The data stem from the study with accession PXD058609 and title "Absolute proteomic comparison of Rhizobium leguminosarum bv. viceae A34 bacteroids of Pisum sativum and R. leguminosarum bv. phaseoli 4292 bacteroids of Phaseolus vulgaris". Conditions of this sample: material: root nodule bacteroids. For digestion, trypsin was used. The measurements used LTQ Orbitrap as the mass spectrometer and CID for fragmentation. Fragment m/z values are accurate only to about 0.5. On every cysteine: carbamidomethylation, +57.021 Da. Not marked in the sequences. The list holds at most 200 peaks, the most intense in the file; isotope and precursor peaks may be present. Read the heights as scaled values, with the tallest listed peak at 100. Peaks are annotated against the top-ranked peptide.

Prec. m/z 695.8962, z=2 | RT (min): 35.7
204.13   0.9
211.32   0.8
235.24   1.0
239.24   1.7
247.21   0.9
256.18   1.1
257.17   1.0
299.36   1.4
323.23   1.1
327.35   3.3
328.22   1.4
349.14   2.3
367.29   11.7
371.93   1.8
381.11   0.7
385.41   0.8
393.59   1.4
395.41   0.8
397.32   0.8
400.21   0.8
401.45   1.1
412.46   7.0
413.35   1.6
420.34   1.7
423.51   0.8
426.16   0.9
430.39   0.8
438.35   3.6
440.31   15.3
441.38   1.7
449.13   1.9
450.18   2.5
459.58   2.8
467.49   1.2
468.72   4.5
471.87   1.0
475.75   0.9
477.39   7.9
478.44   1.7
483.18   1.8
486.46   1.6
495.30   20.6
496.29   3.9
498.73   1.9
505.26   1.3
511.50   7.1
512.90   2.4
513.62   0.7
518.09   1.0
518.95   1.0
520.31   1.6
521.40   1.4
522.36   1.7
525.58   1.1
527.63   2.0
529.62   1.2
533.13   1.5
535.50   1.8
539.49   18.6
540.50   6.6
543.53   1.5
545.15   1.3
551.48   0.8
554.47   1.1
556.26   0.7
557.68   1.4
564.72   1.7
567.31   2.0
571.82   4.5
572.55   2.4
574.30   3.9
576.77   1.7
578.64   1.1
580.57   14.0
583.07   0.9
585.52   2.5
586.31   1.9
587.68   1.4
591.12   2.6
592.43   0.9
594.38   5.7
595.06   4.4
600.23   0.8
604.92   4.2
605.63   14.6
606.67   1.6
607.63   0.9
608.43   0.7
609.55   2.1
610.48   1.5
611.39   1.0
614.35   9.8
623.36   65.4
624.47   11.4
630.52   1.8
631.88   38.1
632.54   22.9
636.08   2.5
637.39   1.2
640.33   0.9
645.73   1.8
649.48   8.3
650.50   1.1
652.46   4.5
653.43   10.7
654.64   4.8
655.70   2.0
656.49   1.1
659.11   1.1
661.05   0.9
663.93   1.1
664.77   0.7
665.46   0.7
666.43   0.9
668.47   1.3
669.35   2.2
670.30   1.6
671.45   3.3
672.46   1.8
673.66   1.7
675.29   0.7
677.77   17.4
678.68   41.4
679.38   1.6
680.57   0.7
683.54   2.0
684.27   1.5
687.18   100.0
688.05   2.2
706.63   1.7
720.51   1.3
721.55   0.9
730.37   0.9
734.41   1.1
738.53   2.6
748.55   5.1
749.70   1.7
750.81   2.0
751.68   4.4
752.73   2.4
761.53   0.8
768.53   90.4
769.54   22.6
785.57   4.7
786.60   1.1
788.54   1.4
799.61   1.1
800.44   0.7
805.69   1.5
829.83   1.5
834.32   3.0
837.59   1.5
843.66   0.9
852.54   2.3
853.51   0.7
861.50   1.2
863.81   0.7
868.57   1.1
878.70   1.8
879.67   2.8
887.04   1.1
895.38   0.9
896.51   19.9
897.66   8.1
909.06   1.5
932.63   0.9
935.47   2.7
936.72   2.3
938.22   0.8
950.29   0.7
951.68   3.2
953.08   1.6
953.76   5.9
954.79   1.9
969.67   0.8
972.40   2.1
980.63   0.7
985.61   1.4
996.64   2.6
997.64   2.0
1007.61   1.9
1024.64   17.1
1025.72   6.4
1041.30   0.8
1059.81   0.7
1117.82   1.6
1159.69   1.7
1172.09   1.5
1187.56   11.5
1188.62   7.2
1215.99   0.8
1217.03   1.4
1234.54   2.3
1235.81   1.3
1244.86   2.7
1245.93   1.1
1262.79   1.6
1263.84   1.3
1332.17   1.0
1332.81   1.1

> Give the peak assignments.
[(367.29, "y(3)"), (438.35, "y(4)"), (495.30, "y(5)"), (623.36, "y(6)"), (738.53, "y(7)"), (852.54, "y(8)"), (440.31, "b(4)"), (539.49, "b(5)"), (653.43, "b(6)"), (768.53, "b(7)"), (896.51, "b(8)"), (1024.64, "b(10)"), (1187.56, "b(11)"), (349.14, "y(3)-H2O"), (996.64, "a(10)"), (687.18, "p-H2O++"), (441.38, "b(4) isotope"), (496.29, "y(5) isotope"), (540.50, "b(5) isotope"), (624.47, "y(6) isotope"), (769.54, "b(7) isotope"), (853.51, "y(8) isotope"), (897.66, "b(8) isotope"), (1025.72, "b(10) isotope"), (1188.62, "b(11) isotope")]

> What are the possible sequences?
1. RVAIVNDKGAYGK | 0.95